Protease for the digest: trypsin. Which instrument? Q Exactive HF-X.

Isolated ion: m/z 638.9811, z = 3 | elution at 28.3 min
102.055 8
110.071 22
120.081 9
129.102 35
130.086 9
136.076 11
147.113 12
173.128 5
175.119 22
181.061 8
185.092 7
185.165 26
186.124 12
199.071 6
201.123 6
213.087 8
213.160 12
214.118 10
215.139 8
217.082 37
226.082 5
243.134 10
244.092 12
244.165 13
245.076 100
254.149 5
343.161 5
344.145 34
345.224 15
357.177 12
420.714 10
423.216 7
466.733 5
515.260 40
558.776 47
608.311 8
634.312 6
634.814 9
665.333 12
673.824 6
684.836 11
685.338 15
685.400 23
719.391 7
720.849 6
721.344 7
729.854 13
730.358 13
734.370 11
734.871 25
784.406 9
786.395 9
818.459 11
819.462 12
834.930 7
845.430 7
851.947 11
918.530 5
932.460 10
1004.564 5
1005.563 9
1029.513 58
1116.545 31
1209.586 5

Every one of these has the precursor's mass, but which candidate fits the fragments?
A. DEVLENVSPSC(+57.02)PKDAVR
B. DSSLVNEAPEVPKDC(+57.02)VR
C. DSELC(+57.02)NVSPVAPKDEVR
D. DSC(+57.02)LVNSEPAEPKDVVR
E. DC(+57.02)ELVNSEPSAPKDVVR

Option A.

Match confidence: 0.99
Ion assignments:
m/z 102.06: imm E
m/z 175.12: y1
m/z 185.09: int(SP)
m/z 185.17: int(VL-CO)
m/z 186.12: int(NV-CO)
m/z 213.16: int(VL)
m/z 214.12: int(NV)
m/z 215.14: int(LE-CO)
m/z 217.08: a2
m/z 226.08: int(EN-H2O)
m/z 243.13: int(LE)
m/z 244.09: int(EN)
m/z 245.08: b2
m/z 343.16: int(ENV)
m/z 344.15: b3
m/z 345.22: y3
m/z 357.18: int(LEN)
m/z 423.22: y7^2+
m/z 466.73: y8^2+
m/z 515.26: y9^2+
m/z 558.78: y10^2+
m/z 608.31: y11^2+
m/z 665.33: y12^2+
m/z 685.40: y6
m/z 720.85: y13-H2O^2+
m/z 721.34: y13-NH3^2+
m/z 729.85: y13^2+
m/z 730.36: y13^2+ isotope
m/z 786.40: y14^2+
m/z 845.43: y7
m/z 932.46: y8
m/z 1029.51: y9
m/z 1116.55: y10